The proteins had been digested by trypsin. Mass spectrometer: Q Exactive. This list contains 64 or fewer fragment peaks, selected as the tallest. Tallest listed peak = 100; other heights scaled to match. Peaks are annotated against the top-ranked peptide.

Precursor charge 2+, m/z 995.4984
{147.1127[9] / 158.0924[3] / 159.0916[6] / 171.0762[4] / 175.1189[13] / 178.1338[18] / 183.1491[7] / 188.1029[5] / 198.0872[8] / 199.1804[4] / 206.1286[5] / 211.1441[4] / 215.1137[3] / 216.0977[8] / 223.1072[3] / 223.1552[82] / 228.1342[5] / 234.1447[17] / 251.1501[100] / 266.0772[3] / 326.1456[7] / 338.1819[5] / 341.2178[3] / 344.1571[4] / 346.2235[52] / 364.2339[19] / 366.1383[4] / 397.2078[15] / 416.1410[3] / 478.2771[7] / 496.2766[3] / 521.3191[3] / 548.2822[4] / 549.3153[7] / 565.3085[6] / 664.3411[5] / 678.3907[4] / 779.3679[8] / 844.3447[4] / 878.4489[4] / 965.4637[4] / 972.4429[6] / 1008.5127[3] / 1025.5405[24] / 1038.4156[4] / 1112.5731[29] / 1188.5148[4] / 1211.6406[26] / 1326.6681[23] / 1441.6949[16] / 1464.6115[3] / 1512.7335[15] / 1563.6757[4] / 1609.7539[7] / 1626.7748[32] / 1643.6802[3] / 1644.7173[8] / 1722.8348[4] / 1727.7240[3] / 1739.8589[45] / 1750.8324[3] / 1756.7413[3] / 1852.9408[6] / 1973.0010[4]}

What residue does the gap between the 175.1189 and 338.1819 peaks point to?
Delta = 163.0630; match: tyrosine (Y) (residue mass 163.0633).

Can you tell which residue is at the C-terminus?
It is arginine (R).

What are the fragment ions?
158.09 y1-NH3, 175.12 y1, 223.16 a2, 228.13 internal-IN, 251.15 b2, 338.18 y2, 341.22 internal-LIN, 346.22 b3-H2O, 364.23 b3, 416.14 internal-NADD, 478.28 b4, 521.32 a5, 548.28 y4-NH3, 549.32 b5, 565.31 y4, 664.34 b6, 678.39 y5, 779.37 b7, 965.46 b9, 1008.51 y8-NH3, 1025.54 y8, 1112.57 y9, 1211.64 y10, 1326.67 y11, 1441.69 y12, 1512.73 y13, 1609.75 y14-NH3, 1626.77 y14, 1722.83 y15-NH3, 1739.86 y15, 1852.94 y16

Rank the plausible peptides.
HLINADDVSPSYINLYR, good, 90%

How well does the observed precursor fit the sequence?
The error is -6.7 ppm, given a calculated m/z of 995.5051.

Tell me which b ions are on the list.
b2, b3, b4, b5, b6, b7 and b9.

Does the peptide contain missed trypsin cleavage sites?
Zero missed sites.